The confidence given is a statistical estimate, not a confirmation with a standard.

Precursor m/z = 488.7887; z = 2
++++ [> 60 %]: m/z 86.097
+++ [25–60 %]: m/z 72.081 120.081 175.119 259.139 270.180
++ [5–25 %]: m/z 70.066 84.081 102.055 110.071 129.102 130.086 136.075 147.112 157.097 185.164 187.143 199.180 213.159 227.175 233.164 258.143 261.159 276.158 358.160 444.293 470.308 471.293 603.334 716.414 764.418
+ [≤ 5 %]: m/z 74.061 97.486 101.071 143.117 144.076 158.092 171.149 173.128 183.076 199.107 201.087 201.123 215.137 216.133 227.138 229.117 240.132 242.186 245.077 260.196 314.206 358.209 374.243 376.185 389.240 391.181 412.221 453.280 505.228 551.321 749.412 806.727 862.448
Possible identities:
1) LFLLVDEK | 98%
Modifications: none | Molecular formula: C47H77N9O13 | Monoisotopic mass: 975.5641 Da | Error: -1.3 ppm | Explained intensity: 53% | Backbone bonds with an ion: 4 of 7 | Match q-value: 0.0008 | From protein: GID complex subunit 5 (VID28, P40547) | Protein positions: 157-164 | Precursor neutral mass: 975.563 Da | Order not shown by the fragments: L1-F2, L4-V5, D6-E7
Annotation: 147.112 (y1); 391.181 (y3); 603.334 (y5); 716.414 (y6); 261.159 (b2); 374.243 (b3); 129.102 (y1-H2O); 130.086 (y1-NH3); 258.143 (y2-H2O); 233.164 (a2); 185.164 (int. LV-CO); 199.180 (int. LL-CO); 213.159 (int. LV); 227.175 (int. LL); 245.077 (int. DE); 72.081 (imm(V)); 84.081 (imm(K-NH3)); 86.097 (imm(L/I)); 102.055 (imm(E)); 120.081 (imm(F))

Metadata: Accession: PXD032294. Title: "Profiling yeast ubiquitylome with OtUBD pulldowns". Sample species: Saccharomyces cerevisiae. Experimental condition: material: whole cell lysate, affinity pulldown eluate; medium: YPD; time: mid-exponential phase. Cleavage enzyme: trypsin. What were the spectra measured on? Q Exactive.